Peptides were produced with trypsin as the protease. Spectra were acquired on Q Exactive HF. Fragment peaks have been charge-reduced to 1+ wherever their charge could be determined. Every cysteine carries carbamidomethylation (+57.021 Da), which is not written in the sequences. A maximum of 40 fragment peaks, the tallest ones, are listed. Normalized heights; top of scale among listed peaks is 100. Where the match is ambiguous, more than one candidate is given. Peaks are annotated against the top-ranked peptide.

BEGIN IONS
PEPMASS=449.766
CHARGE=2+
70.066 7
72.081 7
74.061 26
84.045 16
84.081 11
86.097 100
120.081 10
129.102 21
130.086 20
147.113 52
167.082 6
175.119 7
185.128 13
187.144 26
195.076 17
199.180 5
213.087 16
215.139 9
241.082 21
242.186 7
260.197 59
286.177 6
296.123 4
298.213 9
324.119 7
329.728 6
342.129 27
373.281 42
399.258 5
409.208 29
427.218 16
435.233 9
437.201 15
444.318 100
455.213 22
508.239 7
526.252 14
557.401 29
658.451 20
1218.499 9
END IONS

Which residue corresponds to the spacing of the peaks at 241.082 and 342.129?
gap=101.047; residue=threonine (T); residue mass=101.048

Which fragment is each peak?
- y1+ +K, 147.113
- y2+ +L, 260.197
- y3+ +L, 373.281
- y4+ +A, 444.318
- y5+ +L, 557.401
- y6+ +T, 658.451
- y6++, 329.728
- b2+ +[-17.0265]-QE, 241.082
- b3+ +T, 342.129
- b4+ +L, 455.213
- b5+ +A, 526.252
- y1-H2O+, 129.102
- y1-NH3+, 130.086
- y2-H2O+, 242.186
- b3-H2O+, 324.119
- b4-H2O+, 437.201
- b5-H2O+, 508.239
- a1+, 84.045
- a2+, 213.087
- a4+, 427.218
- int. LA, 185.128
- int. TL-CO, 187.144
- int. TL, 215.139
- int. TLA, 286.177
- int. LAL, 298.213
- int. TLAL, 399.258
- immonium T, 74.061
- immonium K-NH3, 84.081
- immonium L/I, 86.097

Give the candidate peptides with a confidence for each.
1) [-17.0265]-QETLALLK - very high, 99%

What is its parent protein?
Trihelix transcription factor DF1 (DF1, Q9C6K3), residues 65 to 72 (not unique: other genes encoding it, 2).

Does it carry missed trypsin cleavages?
Missed sites: 0.